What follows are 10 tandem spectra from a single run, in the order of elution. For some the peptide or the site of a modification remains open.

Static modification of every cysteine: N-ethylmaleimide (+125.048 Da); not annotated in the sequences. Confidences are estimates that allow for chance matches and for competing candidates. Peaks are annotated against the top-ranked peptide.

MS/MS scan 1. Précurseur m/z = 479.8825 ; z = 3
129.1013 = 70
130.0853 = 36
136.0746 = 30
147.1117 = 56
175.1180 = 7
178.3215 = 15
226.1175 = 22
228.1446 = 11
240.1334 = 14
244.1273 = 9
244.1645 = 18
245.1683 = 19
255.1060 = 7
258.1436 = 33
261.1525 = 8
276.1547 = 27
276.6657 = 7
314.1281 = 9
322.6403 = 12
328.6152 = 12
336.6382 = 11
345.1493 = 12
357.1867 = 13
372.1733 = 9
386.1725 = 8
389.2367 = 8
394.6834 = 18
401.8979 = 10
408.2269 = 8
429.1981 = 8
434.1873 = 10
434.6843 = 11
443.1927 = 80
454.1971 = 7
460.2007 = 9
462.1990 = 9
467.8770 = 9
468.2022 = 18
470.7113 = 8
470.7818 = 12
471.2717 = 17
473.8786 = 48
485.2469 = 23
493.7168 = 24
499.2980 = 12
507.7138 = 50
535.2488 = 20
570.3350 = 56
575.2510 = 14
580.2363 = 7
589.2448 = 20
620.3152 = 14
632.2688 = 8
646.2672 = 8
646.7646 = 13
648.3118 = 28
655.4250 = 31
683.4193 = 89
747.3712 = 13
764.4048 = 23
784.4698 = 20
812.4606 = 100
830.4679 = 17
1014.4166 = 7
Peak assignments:
m/z 147.11: y1+
m/z 261.15: y2+
m/z 228.14: b2+
m/z 255.11: b4++
m/z 336.64: b5++
m/z 386.17: b6++
m/z 443.19: b7++
m/z 1014.42: b8+
m/z 507.71: b8++
m/z 589.24: b9++
m/z 646.27: b10++
m/z 129.10: y1-H2O+
m/z 130.09: y1-NH3+
m/z 244.13: y2-NH3+
m/z 535.25: y4-H2O+
m/z 632.27: y10-H2O++
m/z 434.19: b7-H2O++
m/z 434.68: b7-NH3++
m/z 580.24: b9-H2O++
m/z 473.88: p-H2O+++
m/z 136.07: imm Y
m/z 646.76: b10++ 13C
Top candidate: RAEQYVNEYNK plus an aluminium ion in place of three protons (+23.958 Da), site not determined - 90%

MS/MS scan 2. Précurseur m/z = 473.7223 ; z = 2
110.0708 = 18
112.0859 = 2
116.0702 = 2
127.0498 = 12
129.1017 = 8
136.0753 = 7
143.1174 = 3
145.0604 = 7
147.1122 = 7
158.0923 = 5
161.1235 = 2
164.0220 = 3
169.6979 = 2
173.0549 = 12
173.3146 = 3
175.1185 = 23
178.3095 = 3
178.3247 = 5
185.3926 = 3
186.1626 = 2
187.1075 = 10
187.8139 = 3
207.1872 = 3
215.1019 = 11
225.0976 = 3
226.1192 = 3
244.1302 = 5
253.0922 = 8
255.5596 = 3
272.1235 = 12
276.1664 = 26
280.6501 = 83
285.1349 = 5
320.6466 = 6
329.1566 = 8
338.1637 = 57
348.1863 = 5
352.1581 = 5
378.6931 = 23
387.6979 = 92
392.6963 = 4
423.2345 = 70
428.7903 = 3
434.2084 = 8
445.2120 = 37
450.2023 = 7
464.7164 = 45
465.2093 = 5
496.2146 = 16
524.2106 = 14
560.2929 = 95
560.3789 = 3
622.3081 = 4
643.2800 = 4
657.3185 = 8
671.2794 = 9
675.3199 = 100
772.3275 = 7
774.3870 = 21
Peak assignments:
m/z 175.12: y1+
m/z 276.17: y2+
m/z 423.23: y3+
m/z 560.29: y4+
m/z 280.65: y4++
m/z 675.32: y5+
m/z 338.16: y5++
m/z 774.39: y6+
m/z 387.70: y6++
m/z 445.21: y7++
m/z 173.05: b2+
m/z 272.12: b3+
m/z 524.21: b5+
m/z 671.28: b6+
m/z 772.33: b7+
m/z 158.09: y1-NH3+
m/z 329.16: y5-H2O++
m/z 378.69: y6-H2O++
m/z 145.06: a2+
m/z 244.13: a3+
m/z 496.21: a5+
m/z 643.28: a6+
m/z 464.72: p-H2O++
m/z 465.21: p-NH3++
m/z 187.11: int(DV-CO)
m/z 215.10: int(DV)
m/z 225.10: int(DH-CO)
m/z 253.09: int(DH)
m/z 285.13: int(HF)
m/z 352.16: int(VDH)
m/z 110.07: imm H
m/z 112.09: imm R-NH3
Top candidate: GDVDHFTR - 99%
Elemental formula: C40H59N13O14 | Matched intensity: 87% | Order not fixed by the main ion series: none

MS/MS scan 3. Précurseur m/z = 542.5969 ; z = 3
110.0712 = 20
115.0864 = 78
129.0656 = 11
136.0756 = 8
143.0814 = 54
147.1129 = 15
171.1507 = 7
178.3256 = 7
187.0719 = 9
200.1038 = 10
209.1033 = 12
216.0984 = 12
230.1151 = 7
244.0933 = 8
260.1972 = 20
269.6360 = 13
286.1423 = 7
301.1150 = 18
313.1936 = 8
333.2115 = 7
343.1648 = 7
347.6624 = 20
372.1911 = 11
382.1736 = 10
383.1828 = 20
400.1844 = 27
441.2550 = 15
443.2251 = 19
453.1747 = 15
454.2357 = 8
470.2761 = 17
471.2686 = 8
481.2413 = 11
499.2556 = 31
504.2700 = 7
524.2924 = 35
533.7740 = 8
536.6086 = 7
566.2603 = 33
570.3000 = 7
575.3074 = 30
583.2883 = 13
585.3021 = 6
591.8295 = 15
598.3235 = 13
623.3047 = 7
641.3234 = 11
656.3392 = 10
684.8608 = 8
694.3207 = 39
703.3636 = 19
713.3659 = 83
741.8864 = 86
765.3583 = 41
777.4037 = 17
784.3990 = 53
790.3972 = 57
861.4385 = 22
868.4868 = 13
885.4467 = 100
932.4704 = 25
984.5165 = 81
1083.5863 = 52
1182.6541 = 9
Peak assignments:
m/z 147.11: y1+
m/z 260.20: y2+
m/z 504.27: y4+
m/z 575.31: y5+
m/z 703.36: y6+
m/z 790.40: y7+
m/z 861.44: y8+
m/z 932.47: y9+
m/z 209.10: b2+
m/z 453.17: b4+
m/z 566.26: b5+
m/z 694.32: b6+
m/z 347.66: b6++
m/z 765.36: b7+
m/z 383.18: b7++
m/z 230.12: int(AAS)
m/z 110.07: imm H
Top candidate: AHEDIQAASQAQ[Deamidated]DIK - 95%
Elemental formula: C67H108N20O27 | Matched intensity: 28% | Order not fixed by the main ion series: A1-H2, E3-D4, Q12-D13

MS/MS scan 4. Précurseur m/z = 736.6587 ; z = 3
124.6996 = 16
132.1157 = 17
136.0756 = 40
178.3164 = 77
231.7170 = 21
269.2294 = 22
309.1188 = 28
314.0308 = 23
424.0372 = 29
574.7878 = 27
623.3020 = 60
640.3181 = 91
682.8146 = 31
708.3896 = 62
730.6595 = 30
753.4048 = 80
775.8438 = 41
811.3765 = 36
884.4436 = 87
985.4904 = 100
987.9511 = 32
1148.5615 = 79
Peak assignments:
m/z 640.32: y5+
m/z 753.40: y6+
m/z 884.44: y7+
m/z 985.49: y8+
m/z 1148.56: y9+
m/z 574.79: y9++
m/z 682.81: y11++
m/z 775.84: y13++
m/z 811.38: y14++
m/z 623.30: y5-NH3+
m/z 987.95: y17-H2O++
m/z 730.66: p-H2O+++
m/z 136.08: imm Y
Top candidate: QSQNEAGEN[Deamidated]TYTMLAQHER - 85%
Elemental formula: C89H138N28O36S | Matched intensity: 71% | Order not fixed by the main ion series: Q1-E5, G7-E8, N9-T10, A15-R19

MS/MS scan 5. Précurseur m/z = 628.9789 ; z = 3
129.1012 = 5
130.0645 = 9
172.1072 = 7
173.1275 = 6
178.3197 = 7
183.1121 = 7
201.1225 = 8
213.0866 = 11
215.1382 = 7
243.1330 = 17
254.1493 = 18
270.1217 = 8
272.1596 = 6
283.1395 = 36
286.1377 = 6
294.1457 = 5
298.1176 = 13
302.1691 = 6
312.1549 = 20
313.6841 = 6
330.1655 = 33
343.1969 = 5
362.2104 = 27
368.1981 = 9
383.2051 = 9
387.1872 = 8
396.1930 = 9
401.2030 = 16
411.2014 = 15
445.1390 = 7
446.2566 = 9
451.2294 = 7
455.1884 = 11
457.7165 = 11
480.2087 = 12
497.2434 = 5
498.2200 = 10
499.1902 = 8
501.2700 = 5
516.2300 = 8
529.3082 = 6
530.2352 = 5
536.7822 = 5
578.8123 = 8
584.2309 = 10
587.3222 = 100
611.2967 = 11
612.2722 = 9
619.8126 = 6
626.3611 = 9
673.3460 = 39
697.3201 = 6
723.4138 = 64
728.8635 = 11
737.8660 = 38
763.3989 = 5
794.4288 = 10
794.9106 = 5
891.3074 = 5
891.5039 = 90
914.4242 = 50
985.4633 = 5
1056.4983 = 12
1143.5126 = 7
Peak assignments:
m/z 529.31: y4+
m/z 626.36: y5+
m/z 313.68: y5++
m/z 723.41: y6+
m/z 362.21: y6++
m/z 891.50: y8+
m/z 446.26: y8++
m/z 587.32: y11++
m/z 673.35: y13++
m/z 737.87: y14++
m/z 298.12: b2+
m/z 411.20: b3+
m/z 129.10: y1-H2O+
m/z 578.81: y11-NH3++
m/z 728.86: y14-H2O++
m/z 270.12: a2+
m/z 383.21: a3+
m/z 213.09: int(DP)
m/z 215.14: int(LE-CO)
m/z 243.13: int(LE)
m/z 283.14: int(PGQ)
m/z 451.23: int(PGQPA)
Top candidate: [Glu->pyro-Glu]-EWLEGDPGQPAPPPERK - 55%; alternatively [Glu->pyro-Glu]-EWIEGDPGQPAPPPERK - 15%

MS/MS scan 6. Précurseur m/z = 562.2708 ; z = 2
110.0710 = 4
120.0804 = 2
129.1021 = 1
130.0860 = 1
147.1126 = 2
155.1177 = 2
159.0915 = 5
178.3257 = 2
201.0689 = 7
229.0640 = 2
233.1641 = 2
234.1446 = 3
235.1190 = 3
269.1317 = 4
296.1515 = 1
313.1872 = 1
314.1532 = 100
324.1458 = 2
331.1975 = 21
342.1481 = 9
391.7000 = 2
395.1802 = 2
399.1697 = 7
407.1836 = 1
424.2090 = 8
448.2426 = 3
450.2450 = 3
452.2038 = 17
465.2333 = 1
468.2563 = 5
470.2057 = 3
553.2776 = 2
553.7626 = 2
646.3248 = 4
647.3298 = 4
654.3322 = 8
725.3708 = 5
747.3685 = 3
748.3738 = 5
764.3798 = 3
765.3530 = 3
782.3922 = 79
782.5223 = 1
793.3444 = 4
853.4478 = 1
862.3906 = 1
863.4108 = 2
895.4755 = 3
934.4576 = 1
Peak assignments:
m/z 147.11: y1+
m/z 234.14: y2+
m/z 331.20: y3+
m/z 468.26: y4+
m/z 654.33: y5+
m/z 725.37: y6+
m/z 782.39: y7+
m/z 391.70: y7++
m/z 895.48: y8+
m/z 448.24: y8++
m/z 342.15: b2+
m/z 399.17: b3+
m/z 470.21: b4+
m/z 793.34: b6+
m/z 129.10: y1-H2O+
m/z 130.09: y1-NH3+
m/z 313.19: y3-H2O+
m/z 450.25: y4-H2O+
m/z 764.38: y7-H2O+
m/z 201.07: a1+
m/z 314.15: a2+
m/z 765.35: a6+
m/z 553.76: p-NH3++
m/z 235.12: int(HP)
m/z 296.15: int(WH-CO)
m/z 324.15: int(WH)
m/z 395.18: int(AWH)
m/z 452.20: int(GAWH)
m/z 110.07: imm H
m/z 159.09: imm W
Top candidate: CIGAWHPSK - 99%
Elemental formula: C51H74N14O13S | Matched intensity: 87% | Order not fixed by the main ion series: none

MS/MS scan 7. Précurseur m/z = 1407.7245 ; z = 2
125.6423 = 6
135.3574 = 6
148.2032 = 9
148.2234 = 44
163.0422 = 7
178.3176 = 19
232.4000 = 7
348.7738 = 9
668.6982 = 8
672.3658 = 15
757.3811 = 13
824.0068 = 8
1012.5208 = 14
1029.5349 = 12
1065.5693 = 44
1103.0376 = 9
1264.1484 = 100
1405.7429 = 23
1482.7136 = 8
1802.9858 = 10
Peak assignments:
m/z 672.37: y7+
m/z 1065.57: y11+
m/z 1405.74: y15+
m/z 1029.53: y22++
m/z 1264.15: y27++
m/z 757.38: b8+
Top candidate: STVPPGAFPSAPQATPATAPPAQPAGQATK - 60%

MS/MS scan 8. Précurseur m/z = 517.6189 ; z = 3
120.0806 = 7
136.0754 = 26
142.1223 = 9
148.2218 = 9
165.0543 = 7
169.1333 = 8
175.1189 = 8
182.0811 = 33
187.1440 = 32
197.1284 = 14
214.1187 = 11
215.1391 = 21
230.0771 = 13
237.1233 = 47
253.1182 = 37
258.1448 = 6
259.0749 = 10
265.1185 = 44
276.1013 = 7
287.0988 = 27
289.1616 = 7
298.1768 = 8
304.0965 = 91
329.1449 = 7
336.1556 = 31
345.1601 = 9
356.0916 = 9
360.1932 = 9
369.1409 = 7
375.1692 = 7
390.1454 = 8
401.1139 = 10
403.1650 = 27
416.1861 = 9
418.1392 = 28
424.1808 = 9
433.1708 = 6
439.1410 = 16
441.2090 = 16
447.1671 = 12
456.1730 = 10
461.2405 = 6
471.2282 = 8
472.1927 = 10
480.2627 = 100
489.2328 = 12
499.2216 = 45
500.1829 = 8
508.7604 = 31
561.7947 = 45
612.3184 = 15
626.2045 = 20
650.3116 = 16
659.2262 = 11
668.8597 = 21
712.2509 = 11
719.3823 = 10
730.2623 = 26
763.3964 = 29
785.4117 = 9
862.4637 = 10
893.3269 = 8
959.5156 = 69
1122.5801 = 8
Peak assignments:
m/z 175.12: y1+
m/z 650.31: y5+
m/z 763.40: y6+
m/z 862.46: y7+
m/z 959.52: y8+
m/z 480.26: y8++
m/z 1122.58: y9+
m/z 561.79: y9++
m/z 612.32: y10++
m/z 668.86: y11++
m/z 719.38: y12++
m/z 215.14: b2+
m/z 197.13: b2-H2O+
m/z 187.14: a2+
m/z 360.19: int(YPV)
m/z 461.24: int(TYPV)
m/z 136.08: imm Y
Top candidate: ITLTYPVLNH[Oxidation]AHR - 40%; alternatively ITLTYPVLNHAH[Oxidation]R - 35%

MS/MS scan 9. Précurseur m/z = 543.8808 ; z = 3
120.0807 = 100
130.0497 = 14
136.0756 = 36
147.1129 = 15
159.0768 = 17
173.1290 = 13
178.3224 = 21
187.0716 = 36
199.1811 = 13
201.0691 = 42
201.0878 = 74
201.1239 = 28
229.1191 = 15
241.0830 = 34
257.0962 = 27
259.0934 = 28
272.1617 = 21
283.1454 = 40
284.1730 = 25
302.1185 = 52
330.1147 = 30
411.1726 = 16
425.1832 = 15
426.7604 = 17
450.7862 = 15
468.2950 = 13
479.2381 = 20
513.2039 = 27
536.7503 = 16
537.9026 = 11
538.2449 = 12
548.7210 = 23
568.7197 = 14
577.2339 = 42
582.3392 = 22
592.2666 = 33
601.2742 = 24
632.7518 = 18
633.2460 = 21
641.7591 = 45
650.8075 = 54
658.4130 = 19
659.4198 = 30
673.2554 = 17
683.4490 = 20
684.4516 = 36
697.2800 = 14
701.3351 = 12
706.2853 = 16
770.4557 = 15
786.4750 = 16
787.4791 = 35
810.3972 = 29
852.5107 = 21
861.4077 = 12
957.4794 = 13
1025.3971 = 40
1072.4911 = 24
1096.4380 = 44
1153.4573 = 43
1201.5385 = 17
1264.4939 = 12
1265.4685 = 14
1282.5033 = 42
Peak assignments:
m/z 425.18: b3+
m/z 1025.40: b8+
m/z 1096.44: b9+
m/z 1153.46: b10+
m/z 1282.50: b11+
m/z 201.09: y2-H2O+
m/z 1264.49: b11-H2O+
m/z 1265.47: b11-NH3+
m/z 283.15: a2+
m/z 120.08: imm F
m/z 136.08: imm Y
Top candidate: FYNLSFDNAGEEEA and an aluminium ion in place of three protons (+23.958 Da), position not fixed by the fragments - 40%

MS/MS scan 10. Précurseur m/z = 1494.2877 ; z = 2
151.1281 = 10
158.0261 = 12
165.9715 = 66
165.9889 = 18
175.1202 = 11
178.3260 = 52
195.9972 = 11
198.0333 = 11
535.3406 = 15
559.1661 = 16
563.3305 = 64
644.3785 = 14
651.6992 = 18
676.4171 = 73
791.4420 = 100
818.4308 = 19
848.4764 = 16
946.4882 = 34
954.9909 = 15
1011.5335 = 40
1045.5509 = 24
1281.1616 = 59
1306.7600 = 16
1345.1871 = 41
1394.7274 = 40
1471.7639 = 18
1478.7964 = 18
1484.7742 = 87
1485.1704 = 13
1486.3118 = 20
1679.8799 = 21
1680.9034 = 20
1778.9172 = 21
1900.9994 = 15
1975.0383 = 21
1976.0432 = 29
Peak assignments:
m/z 175.12: y1+
m/z 644.38: y6+
m/z 818.43: y8+
m/z 946.49: y10+
m/z 1045.55: y11+
m/z 1679.88: y17+
m/z 1778.92: y18+
m/z 1975.04: y20+
m/z 563.33: b6+
m/z 676.42: b7+
m/z 791.44: b8+
m/z 848.48: b9+
m/z 1011.53: b10+
m/z 1484.77: p-NH3++
m/z 1976.04: y20+ 13C
Top candidate: VVVGAHIDGYPVVSGETFIVGASSPITGTR isolated at M+2 - 90%
Elemental formula: C134H213N35O42 | Matched intensity: 53% | Order not fixed by the main ion series: V1-H6, P11-V12, S14-I19, G21-A22, P25-T29

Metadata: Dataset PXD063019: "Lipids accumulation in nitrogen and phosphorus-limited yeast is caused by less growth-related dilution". Organisms in this study: Yarrowia lipolytica and Rhodotorula toruloides. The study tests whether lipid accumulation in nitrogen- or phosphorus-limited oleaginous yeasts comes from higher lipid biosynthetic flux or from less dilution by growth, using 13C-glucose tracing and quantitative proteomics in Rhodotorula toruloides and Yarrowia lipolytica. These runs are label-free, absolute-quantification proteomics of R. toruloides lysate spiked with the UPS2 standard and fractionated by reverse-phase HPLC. The enzyme used for digestion was trypsin. Fragmentation technique: HCD.